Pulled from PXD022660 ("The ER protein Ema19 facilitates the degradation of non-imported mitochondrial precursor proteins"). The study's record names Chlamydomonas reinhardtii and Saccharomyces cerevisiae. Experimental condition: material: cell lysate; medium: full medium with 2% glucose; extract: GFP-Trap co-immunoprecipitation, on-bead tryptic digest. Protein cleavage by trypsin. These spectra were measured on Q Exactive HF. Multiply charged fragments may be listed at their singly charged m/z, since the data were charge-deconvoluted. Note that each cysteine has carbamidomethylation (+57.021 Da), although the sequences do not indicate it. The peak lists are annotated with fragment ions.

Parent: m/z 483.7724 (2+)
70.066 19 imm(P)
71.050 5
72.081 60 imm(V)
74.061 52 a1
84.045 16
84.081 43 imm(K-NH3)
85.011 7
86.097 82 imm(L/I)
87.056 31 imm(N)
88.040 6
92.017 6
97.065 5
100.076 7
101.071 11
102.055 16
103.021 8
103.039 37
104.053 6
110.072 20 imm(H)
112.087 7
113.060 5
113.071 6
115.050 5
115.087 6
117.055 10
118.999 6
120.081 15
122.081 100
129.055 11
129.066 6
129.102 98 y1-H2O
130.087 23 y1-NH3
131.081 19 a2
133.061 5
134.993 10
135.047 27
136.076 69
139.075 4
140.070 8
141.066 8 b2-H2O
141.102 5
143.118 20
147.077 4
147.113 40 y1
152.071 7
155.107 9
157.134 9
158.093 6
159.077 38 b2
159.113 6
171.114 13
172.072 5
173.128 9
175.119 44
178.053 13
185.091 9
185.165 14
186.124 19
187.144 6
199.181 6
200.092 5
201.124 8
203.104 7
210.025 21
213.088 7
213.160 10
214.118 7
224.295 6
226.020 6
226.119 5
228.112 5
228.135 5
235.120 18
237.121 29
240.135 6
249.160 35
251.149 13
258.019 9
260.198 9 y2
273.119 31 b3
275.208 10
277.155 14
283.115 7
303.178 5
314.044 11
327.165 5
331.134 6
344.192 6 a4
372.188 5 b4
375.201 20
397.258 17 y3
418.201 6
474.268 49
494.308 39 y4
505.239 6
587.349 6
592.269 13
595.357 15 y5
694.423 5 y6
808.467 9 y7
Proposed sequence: TGNVTPHLK (prob. 99%)
Mods: none | Calculated monoisotopic mass: 965.5294 Da | Explained intensity: 40% | Cleavages seen: 7 of 8 | From protein: 20S-pre-rRNA D-site endonuclease NOB1 (NOB1, Q08444) | Residues: 343-351 | Organism: Saccharomyces cerevisiae | Neutral mass: 965.530 Da | Stretches of unproven order: T1-G2